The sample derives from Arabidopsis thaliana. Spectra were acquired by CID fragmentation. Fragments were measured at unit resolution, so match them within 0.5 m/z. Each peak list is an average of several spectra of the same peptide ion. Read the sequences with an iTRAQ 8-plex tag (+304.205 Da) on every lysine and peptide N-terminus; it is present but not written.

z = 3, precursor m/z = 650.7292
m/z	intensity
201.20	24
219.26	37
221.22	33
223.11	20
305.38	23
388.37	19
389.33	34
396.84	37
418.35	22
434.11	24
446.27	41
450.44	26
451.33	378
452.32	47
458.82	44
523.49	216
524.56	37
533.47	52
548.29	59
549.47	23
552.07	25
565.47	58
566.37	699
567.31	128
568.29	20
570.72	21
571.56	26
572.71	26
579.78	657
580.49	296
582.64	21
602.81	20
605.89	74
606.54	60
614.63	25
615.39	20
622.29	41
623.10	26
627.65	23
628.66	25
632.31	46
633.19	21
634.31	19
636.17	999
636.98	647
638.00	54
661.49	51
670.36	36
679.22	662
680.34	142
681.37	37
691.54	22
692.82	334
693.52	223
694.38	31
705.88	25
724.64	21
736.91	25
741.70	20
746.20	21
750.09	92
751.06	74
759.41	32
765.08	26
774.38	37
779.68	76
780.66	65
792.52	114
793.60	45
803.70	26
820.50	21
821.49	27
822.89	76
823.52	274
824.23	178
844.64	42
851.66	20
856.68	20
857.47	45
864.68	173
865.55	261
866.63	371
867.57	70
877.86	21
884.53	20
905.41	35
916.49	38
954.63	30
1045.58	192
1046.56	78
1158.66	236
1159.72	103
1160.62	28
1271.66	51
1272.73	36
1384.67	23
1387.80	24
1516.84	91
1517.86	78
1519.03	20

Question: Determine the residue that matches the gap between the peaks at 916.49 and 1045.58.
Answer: The residue mass of glutamate (E) is 129.04, which matches the gap of 129.09.

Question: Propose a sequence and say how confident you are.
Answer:
#1 EVVNGLELILDK	99%

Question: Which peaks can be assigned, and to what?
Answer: y1 at 451.33 | y1 isotope at 452.32 | b6^2+ at 458.82 | b7^2+ at 523.49 | y2-H2O at 548.29 | y2-H2O isotope at 549.47 | y2 at 566.37 | y2 isotope at 567.31 | b8^2+ at 579.78 | b3 at 632.31 | b3 isotope at 633.19 | b9^2+ at 636.17 | y3-H2O at 661.49 | b10^2+ at 692.82 | y11-H2O^2+ at 750.09 | y4 at 792.52 | y4 isotope at 793.60 | b6 at 916.49 | b7 at 1045.58 | b7 isotope at 1046.56 | b8 at 1158.66 | b8 isotope at 1159.72 | b9 at 1271.66 | b9 isotope at 1272.73 | y11 at 1516.84 | y11 isotope at 1517.86

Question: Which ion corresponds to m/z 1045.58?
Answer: The peak at m/z 1045.58 is the ion b7, which here means the first 7 residues (EVVNGLE), charge 1+.

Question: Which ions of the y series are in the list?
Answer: y1, y2, y4 and y11.

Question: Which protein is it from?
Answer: Protein BTR1 (BTR1, Q9LZ82), residues 93 to 104.

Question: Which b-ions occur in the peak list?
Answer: b3, b6, b7, b8, b9 and b10.